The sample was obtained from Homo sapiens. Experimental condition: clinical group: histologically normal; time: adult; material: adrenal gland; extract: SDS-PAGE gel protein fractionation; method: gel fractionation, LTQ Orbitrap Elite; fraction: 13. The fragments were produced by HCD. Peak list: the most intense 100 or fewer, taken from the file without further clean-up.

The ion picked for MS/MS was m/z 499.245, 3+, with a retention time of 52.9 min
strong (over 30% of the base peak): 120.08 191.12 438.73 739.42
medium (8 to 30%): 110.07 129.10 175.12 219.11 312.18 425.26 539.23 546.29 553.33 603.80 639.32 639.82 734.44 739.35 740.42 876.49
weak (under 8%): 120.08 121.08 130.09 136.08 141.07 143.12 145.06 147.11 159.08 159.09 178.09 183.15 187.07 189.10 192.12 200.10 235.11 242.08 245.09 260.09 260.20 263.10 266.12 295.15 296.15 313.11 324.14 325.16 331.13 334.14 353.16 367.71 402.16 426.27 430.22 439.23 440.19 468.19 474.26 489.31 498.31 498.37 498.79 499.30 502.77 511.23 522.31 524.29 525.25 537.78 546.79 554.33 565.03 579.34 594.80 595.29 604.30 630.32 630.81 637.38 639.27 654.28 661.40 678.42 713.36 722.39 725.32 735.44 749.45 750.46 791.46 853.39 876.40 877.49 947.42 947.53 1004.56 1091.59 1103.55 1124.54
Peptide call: AFADSGAHWQLHR [99%]
Modifications: none
Theoretical neutral mass: 1494.7116 Da
Explained intensity: 67%
Peaks accounted for:
mz,ion
120.08,immonium F
191.12,a2
739.42,y5
438.73,y6++
175.12,y1
546.29,y9++
219.11,b2
639.32,y11++
553.33,y4
110.07,immonium H
603.80,y10++
425.26,y3
639.82,y11++ iso1
312.18,y2
740.42,y5 iso1
502.77,y8++
439.23,y6++ iso1
546.79,y9++ iso1
604.30,y10++ iso1
630.32,y11-H2O++
595.29,y10-NH3++
192.12,a2 iso1
121.08,immonium F iso1
474.26,y7++
331.13,int. ADSG
295.15,y2-NH3
630.81,y11-NH3++
554.33,y4 iso1
159.09,immonium W
722.39,y5-NH3
594.80,y10-H2O++
537.78,y9-NH3++
334.14,int. FAD
430.22,y6-NH3++
426.27,y3 iso1